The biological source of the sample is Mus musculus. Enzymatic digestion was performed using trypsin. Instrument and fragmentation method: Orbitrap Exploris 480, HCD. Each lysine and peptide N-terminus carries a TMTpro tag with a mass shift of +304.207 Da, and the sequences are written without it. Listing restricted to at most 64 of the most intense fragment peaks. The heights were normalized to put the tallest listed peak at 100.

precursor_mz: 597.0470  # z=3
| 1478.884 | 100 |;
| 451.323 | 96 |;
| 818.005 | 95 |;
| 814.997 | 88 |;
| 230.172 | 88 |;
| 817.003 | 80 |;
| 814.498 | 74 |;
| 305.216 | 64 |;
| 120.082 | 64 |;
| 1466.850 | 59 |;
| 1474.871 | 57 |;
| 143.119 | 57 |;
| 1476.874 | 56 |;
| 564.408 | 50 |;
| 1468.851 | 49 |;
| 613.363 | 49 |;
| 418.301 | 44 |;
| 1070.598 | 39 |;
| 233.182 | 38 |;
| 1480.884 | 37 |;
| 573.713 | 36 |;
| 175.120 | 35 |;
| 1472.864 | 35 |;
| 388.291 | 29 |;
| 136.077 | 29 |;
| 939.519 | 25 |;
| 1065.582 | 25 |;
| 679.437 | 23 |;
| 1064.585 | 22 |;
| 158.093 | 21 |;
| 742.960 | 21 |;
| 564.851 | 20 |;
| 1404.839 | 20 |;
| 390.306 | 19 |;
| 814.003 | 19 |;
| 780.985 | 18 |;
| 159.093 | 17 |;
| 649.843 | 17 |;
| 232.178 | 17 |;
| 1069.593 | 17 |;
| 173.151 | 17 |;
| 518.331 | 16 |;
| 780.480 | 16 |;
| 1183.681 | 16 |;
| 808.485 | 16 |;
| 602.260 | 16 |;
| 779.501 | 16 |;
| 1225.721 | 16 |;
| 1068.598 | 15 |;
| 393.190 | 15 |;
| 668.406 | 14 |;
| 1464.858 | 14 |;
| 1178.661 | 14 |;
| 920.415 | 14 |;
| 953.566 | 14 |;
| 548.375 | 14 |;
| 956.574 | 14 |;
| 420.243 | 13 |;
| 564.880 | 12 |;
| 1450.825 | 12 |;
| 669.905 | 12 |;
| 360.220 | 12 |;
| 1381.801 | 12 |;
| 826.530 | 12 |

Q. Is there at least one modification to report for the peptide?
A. Nope.

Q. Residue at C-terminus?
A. Lysine (K).

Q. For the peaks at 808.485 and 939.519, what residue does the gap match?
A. The gap comes to 131.034. The residue that fits is methionine (M), residue mass 131.040.

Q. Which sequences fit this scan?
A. LKMEDIK (99%)

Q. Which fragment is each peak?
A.
305.216: whole tag
390.306: a1
418.301: b1
451.323: y1
564.408: y2
613.363: b5 2+
669.905: b6 2+
679.437: y3
808.485: y4
939.519: y5
1225.721: b5

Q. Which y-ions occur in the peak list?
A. y1, y2, y3, y4 and y5.

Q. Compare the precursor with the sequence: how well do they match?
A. theoretical_mz=597.0406; error=+10.7 ppm.